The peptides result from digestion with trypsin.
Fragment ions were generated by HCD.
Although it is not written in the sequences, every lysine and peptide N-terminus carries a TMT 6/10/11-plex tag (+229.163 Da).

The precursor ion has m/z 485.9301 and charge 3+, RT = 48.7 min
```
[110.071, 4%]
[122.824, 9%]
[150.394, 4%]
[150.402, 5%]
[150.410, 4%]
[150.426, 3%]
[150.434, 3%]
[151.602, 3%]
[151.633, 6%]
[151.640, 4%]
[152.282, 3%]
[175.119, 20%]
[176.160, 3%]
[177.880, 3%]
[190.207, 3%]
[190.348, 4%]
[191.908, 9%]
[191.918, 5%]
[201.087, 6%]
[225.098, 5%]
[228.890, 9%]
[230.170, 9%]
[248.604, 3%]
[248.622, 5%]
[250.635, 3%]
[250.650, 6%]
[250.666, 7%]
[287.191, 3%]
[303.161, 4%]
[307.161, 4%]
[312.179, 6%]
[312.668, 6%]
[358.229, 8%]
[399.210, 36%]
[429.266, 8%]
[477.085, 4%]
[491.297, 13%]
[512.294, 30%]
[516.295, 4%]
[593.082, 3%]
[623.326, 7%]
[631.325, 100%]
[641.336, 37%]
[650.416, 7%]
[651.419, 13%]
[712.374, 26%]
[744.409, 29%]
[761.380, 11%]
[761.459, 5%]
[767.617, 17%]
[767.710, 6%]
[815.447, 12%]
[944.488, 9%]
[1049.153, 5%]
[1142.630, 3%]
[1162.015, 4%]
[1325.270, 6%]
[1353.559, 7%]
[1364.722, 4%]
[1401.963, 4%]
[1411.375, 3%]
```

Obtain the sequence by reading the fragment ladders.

From precursor m/z 485.9301 and charge 3+, the neutral mass comes to 1454.768 Da.

The y ladder begins at 19.018 (water plus a proton) and is read from the C-terminus:
y1 175.119: +156.101 = R
y2 312.179: +137.060 = H
y3 399.210: +87.031 = S
y4 512.294: +113.084 = L/I
y5 641.336: +129.042 = E
y6 712.374: +71.038 = A
Going from the last y ion to the whole peptide (MH+): 743.40 = residues left unassigned

Start at 1.007 (a proton) and follow the b series from the N-terminus:
b1 358.229: +357.222 = Q with the terminal +229.16
b2 429.266: +71.037 = A
b3 516.295: +87.029 = S
b4 631.325: +115.030 = D
b5 744.409: +113.084 = L/I
b6 815.447: +71.038 = A
b7 944.488: +129.041 = E

The assignment is QASDLAEISHR, and calculation gives its mass as 1454.768 Da. The ladders do not distinguish L from I.

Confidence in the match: 0.99
Fragment assignments: 631.325 = b4, 641.336 = y5, 399.210 = y3, 512.294 = y4, 744.409 = b5, 712.374 = y6, 175.119 = y1, 815.447 = b6, 230.170 = intact tag, 944.488 = b7, 358.229 = b1, 429.266 = b2, 623.326 = y5-H2O, 201.087 = internal-AE, 312.179 = y2, 225.098 = internal-SH, 516.295 = b3, 110.071 = immonium H